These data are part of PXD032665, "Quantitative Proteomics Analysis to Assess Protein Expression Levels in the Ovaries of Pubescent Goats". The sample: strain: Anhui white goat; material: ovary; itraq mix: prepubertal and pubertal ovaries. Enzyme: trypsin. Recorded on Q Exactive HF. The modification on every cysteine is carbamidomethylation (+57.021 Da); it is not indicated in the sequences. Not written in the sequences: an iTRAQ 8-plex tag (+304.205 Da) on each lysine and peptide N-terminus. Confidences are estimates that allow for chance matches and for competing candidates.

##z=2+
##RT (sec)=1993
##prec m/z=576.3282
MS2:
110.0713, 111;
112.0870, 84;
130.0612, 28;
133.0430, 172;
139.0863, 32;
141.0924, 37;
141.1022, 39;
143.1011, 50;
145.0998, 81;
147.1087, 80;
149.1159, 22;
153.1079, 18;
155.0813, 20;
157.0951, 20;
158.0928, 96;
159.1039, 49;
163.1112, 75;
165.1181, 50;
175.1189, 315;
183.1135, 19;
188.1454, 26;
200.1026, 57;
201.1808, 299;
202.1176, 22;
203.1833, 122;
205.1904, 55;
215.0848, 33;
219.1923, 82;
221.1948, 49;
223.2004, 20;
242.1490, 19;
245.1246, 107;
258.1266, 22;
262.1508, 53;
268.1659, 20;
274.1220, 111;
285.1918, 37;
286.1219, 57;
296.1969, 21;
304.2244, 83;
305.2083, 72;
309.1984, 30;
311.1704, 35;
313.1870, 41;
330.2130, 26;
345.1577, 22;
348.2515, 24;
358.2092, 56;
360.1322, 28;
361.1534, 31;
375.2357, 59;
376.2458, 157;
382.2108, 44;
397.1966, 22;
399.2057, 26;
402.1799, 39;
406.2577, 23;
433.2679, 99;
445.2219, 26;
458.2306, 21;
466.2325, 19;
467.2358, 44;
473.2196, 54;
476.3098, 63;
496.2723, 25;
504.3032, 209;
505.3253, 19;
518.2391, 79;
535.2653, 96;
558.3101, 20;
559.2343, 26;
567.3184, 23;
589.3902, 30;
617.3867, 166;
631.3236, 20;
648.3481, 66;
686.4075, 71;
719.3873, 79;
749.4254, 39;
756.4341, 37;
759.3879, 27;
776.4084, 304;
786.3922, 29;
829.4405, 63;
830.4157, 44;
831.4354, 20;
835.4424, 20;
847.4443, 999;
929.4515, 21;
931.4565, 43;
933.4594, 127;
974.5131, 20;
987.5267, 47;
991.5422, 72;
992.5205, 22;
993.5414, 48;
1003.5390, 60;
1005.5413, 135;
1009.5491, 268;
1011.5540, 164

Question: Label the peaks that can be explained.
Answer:
m/z 175.12: y1+
m/z 776.41: y7+
m/z 504.30: b3+
m/z 133.04: imm. C(cam)
m/z 617.39: b4+
m/z 376.25: b1+
m/z 245.12: y2-NH3+
m/z 433.27: b2+
m/z 158.09: y1-NH3+
m/z 535.27: y4+
m/z 112.09: imm. R-NH3
m/z 719.39: y6+
m/z 518.24: y4-NH3+
m/z 648.35: y5+
m/z 476.31: a3+
m/z 375.24: y3+
m/z 358.21: y3-NH3+
m/z 262.15: y2+
m/z 402.18: internal-GALC
m/z 361.15: internal-CLS
m/z 759.39: y7-NH3+
m/z 348.25: a1+
m/z 567.32: parent-H2O++
m/z 345.16: internal-ALC
m/z 631.32: y5-NH3+
m/z 242.15: internal-GAL

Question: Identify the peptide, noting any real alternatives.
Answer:
1. AGALCLSR - 99%

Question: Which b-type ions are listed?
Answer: b1, b2, b3 and b4.